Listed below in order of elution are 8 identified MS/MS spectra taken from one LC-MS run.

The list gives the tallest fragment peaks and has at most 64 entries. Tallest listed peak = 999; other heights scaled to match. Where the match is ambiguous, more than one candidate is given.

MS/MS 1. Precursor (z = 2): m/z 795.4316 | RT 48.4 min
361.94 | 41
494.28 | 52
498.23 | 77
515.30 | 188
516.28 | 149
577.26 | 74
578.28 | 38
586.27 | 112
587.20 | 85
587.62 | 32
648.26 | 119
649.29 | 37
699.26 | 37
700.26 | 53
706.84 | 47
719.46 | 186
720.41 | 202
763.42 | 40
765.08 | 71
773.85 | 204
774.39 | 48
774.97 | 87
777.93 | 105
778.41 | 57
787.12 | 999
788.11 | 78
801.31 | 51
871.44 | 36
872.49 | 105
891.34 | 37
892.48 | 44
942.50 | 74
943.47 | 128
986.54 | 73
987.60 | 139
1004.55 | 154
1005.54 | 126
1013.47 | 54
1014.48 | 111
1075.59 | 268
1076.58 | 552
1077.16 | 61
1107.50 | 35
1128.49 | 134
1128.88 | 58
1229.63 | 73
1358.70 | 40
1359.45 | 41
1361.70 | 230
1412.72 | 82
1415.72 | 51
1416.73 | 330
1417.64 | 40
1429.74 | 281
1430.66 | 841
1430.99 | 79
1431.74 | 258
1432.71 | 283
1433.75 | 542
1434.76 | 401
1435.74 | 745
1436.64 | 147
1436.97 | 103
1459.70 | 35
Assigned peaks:
515.30 → y5
586.27 → y6
699.26 → y7
871.44 → y9
942.50 → y10
1013.47 → y11
577.26 → b3
648.26 → b4
719.46 → b5
891.34 → b7
1004.55 → b8
1075.59 → b9
1415.72 → b13
986.54 → b8-H2O
987.60 → b8-NH3
578.28 → b3 iso1
649.29 → b4 iso1
Ranked matches:
1. [TMTpro]-GTNAAATLAPAGDR (99%)
Protein's organism: Streptomyces formicae

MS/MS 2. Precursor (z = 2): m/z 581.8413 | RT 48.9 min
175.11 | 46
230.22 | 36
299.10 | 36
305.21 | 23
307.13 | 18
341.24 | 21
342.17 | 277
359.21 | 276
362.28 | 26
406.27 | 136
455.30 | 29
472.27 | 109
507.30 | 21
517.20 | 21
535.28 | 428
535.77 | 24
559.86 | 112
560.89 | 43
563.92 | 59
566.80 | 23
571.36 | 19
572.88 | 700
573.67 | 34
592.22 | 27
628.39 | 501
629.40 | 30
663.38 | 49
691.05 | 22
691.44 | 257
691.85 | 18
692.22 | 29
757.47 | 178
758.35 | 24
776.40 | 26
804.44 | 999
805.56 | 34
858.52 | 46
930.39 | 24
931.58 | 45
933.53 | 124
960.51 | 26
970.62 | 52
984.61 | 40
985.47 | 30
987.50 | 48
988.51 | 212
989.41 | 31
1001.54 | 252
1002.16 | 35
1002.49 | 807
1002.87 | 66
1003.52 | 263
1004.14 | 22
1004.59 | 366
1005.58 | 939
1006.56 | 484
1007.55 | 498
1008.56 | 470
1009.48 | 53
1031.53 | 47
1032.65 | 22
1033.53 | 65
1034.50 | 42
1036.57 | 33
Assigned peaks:
175.11 → y1
359.21 → y3
472.27 → y4
571.36 → y5
628.39 → y6
757.47 → y7
406.27 → b1
535.28 → b2
592.22 → b3
691.44 → b4
804.44 → b5
988.51 → b7
341.24 → y3-H2O
342.17 → y3-NH3
455.30 → y4-NH3
970.62 → b7-H2O
507.30 → a2
663.38 → a4
572.88 → prec-H2O(2+)
629.40 → y6 iso1
758.35 → y7 iso1
805.56 → b5 iso1
989.41 → b7 iso1
Ranked matches:
1. [TMTpro]-TEGVIPSR (99%)

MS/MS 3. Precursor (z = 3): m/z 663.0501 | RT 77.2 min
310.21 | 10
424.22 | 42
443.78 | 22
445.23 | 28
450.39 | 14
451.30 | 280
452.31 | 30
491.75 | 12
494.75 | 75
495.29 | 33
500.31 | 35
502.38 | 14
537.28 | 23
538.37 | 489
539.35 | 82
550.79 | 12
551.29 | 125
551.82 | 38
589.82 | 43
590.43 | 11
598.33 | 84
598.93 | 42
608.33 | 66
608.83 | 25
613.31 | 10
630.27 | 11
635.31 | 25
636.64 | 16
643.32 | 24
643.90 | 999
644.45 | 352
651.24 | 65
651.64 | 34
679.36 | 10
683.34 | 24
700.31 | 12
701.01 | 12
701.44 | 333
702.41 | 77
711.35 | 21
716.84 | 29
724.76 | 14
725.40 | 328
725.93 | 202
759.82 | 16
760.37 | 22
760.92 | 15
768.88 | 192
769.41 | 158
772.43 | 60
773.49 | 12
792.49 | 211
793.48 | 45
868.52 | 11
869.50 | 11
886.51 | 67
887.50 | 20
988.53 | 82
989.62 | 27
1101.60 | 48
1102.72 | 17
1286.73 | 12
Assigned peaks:
451.30 → y1
538.37 → y2
701.44 → y3
772.43 → y4
886.51 → y5
443.78 → y5(2+)
500.31 → y6(2+)
598.33 → y8(2+)
679.36 → b4
792.49 → b5
445.23 → b6(2+)
988.53 → b7
494.75 → b7(2+)
1101.60 → b8
551.29 → b8(2+)
608.33 → b9(2+)
1286.73 → b10
643.90 → b10(2+)
725.40 → b11(2+)
768.88 → b12(2+)
452.31 → y1 iso1
539.35 → y2 iso1
702.41 → y3 iso1
773.49 → y4 iso1
793.48 → b5 iso1
887.50 → y5 iso1
989.62 → b7 iso1
1102.72 → b8 iso1
Ranked matches:
1. [TMTpro]-TESGLPVLNAYSK[TMTpro] (99%)
Protein's organism: Streptomyces formicae

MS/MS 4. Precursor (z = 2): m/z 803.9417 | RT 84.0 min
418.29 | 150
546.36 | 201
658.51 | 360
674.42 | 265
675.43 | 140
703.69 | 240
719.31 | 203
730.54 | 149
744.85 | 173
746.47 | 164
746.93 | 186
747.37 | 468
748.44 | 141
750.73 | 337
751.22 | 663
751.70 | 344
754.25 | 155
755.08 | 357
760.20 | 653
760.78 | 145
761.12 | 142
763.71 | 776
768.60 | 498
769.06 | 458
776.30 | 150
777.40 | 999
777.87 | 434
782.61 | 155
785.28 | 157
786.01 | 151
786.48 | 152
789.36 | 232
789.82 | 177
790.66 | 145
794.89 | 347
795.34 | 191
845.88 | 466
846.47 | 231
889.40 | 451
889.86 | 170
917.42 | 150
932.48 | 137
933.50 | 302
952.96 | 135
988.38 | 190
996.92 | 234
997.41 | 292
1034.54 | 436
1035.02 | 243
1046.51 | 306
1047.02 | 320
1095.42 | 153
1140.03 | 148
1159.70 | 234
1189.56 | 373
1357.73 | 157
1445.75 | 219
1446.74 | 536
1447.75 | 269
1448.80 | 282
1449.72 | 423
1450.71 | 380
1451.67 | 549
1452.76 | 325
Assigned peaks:
674.42 → y5
932.48 → y7
1189.56 → y9
418.29 → b1
546.36 → b2
933.50 → b5
1046.51 → b6
1159.70 → b7
776.30 → a4
794.89 → prec-H2O(2+)
Ranked matches:
1. [TMTpro]-LQEEELLSWR (90%)
Protein's organism: Streptomyces formicae

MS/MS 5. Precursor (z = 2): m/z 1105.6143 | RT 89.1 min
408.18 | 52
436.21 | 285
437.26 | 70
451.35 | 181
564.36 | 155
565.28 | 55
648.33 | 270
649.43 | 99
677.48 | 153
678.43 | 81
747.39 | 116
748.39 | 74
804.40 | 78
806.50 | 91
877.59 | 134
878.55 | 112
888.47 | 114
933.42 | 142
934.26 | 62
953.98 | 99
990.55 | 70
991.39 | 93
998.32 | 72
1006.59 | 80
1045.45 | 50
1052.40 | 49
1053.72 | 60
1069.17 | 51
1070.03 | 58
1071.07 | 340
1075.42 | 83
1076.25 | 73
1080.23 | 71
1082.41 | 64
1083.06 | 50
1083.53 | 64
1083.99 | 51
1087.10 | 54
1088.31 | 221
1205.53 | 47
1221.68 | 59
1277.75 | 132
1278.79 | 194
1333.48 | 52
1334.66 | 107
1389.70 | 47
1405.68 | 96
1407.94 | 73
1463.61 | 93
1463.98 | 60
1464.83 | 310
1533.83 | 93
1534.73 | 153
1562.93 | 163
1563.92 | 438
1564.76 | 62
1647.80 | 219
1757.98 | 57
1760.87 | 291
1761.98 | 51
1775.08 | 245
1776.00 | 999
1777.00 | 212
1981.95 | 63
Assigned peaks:
451.35 → y1
564.36 → y2
677.48 → y3
806.50 → y4
877.59 → y5
1006.59 → y6
1277.75 → y9
1562.93 → y12
1775.08 → y14
888.47 → y14(2+)
436.21 → b1
648.33 → b3
747.39 → b4
804.40 → b5
933.42 → b6
990.55 → b7
1533.83 → b12
1389.70 → y10-NH3
1757.98 → y14-NH3
408.18 → a1
437.26 → b1 iso1
565.28 → y2 iso1
649.43 → b3 iso1
678.43 → y3 iso1
934.26 → b6 iso1
Ranked matches:
1. [TMTpro]-MPDVGEGLTEAEILK[TMTpro] (99%)

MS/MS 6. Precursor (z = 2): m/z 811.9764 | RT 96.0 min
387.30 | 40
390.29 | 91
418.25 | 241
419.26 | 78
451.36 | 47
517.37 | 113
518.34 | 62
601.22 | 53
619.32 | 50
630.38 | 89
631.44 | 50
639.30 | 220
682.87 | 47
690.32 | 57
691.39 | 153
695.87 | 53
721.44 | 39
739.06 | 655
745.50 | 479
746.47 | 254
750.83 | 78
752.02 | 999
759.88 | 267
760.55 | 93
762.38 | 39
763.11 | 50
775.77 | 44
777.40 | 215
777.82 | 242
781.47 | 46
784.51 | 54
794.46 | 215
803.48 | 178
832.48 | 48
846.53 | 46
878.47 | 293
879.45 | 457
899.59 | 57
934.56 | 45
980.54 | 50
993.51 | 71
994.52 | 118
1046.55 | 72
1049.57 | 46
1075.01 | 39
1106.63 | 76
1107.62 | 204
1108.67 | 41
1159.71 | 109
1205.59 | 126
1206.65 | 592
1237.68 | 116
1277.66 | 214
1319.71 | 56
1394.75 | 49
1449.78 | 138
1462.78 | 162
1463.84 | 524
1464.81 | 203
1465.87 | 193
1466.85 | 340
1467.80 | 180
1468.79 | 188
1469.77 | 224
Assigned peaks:
387.30 → y3
878.47 → y7
993.51 → y8
1106.63 → y9
1205.59 → y10
418.25 → b1
517.37 → b2
630.38 → b3
745.50 → b4
832.48 → b5
1107.62 → b7
390.29 → a1
419.26 → b1 iso1
746.47 → b4 iso1
1108.67 → b7 iso1
Ranked matches:
1. [TMTpro]-IVLDSFQEIVR (90%)
Protein's organism: Streptomyces formicae

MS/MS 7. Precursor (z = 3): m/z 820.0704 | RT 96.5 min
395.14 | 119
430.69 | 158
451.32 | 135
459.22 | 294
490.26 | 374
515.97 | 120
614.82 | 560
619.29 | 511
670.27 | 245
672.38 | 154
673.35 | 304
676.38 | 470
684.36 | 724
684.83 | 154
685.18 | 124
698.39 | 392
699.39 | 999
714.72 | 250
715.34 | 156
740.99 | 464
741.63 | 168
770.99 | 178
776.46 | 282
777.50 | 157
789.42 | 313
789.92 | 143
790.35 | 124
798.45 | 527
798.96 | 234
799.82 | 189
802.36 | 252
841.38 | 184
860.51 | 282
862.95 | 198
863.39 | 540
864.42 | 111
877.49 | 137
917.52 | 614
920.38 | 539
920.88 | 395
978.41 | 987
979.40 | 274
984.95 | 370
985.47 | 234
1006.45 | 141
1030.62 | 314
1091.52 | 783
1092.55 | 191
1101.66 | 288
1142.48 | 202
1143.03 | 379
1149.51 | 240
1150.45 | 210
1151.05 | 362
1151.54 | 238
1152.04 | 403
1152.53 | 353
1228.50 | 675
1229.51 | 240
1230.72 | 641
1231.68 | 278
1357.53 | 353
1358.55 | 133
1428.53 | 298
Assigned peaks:
619.29 → y4
863.39 → y6
978.41 → y7
1091.52 → y8
1228.50 → y9
614.82 → y9(2+)
1357.53 → y10
1428.53 → y11
714.72 → y11(2+)
676.38 → b3
789.42 → b4
860.51 → b5
917.52 → b6
1030.62 → b7
515.97 → b7(2+)
1101.66 → b8
1230.72 → b9
684.36 → b10(2+)
740.99 → b11(2+)
798.45 → b12(2+)
862.95 → b13(2+)
920.38 → b14(2+)
1143.03 → b17(2+)
670.27 → y10-H2O(2+)
490.26 → y3 or b2
789.92 → b12-NH3(2+) or b12-H2O(2+)
984.95 → y16(2+) or b15(2+)
864.42 → y6 iso1
979.40 → y7 iso1
1092.55 → y8 iso1
1229.51 → y9 iso1
1231.68 → b9 iso1
1358.55 → y10 iso1
Ranked matches:
1. [TMTpro]-NAWLAGLAEHLDEDEWER (99%)
Protein's organism: Streptomyces formicae

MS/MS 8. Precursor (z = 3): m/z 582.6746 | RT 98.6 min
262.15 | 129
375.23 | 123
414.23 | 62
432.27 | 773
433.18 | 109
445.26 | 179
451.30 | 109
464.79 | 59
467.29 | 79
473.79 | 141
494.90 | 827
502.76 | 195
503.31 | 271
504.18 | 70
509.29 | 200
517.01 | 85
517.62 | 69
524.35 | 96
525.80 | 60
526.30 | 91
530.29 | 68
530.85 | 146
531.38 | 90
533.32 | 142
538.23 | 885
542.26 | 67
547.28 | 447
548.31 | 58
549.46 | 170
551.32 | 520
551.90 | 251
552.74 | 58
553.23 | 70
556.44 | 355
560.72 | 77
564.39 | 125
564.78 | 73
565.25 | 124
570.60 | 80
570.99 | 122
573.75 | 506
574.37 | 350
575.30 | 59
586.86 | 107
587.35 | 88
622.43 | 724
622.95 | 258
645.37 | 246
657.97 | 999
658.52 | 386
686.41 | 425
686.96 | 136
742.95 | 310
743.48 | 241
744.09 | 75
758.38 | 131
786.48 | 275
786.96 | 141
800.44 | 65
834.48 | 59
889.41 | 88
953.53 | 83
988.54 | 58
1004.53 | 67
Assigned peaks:
262.15 → y2
375.23 → y3
432.27 → y4
503.31 → y5
574.37 → y6
645.37 → y7
758.38 → y8
889.41 → b6
988.54 → b7
494.90 → b7(2+)
551.32 → b8(2+)
586.86 → b9(2+)
622.43 → b10(2+)
657.97 → b11(2+)
686.41 → b12(2+)
742.95 → b13(2+)
786.48 → b14(2+)
414.23 → y4-H2O
433.18 → y4 iso1
504.18 → y5 iso1
575.30 → y6 iso1
Ranked matches:
1. [TMTpro]-GELDAVVLAAAGLSR (90%)
Protein's organism: Streptomyces formicae

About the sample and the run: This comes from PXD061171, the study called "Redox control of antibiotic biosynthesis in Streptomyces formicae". Origin (species): Streptomyces formicae. Conditions of this sample: material: whole-cell biomass; medium: SFM agar; time: 5 days growth. Protease: trypsin. Instrument = Orbitrap Eclipse; fragmentation = CID. The fragment scans are low resolution (about ±0.5 m/z).